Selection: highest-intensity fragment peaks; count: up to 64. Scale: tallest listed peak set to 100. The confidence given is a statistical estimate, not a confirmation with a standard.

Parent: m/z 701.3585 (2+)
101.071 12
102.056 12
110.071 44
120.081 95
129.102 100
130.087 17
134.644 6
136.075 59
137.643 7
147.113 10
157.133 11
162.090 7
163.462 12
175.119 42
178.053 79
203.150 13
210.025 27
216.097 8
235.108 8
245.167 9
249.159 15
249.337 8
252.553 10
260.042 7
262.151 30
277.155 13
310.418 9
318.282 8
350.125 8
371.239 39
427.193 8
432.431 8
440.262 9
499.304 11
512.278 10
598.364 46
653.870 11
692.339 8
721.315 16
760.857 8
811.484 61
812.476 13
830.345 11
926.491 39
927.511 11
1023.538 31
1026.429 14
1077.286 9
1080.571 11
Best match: FSSGPDGGVVQPVR
Probability: 0.99
Alternatives: n/a
Modified residues: none
Matched intensity: 38%
Bond coverage: 9 of 13
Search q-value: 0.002
Precursor neutral mass: 1400.702 Da
Residues the ladder does not order: F1-S2, G7-V9, P12-V13
Marked peaks: 101.071 is Imm-Q; 120.081 is Imm-F; 175.119 is y(1); 235.108 is b(2); 371.239 is y(3); 499.304 is y(4); 512.278 is y(10)^2; 598.364 is y(5); 811.484 is y(8); 926.491 is y(9); 1023.538 is y(10); 1080.571 is y(11)

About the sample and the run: The material is from Sus scrofa domesticus. The sample: strain: primary endometrial cells; material: extracellular vesicles from cell culture medium; medium: DMEM without fetal bovine serum. The digestion used trypsin. Analysis was carried out on Q Exactive.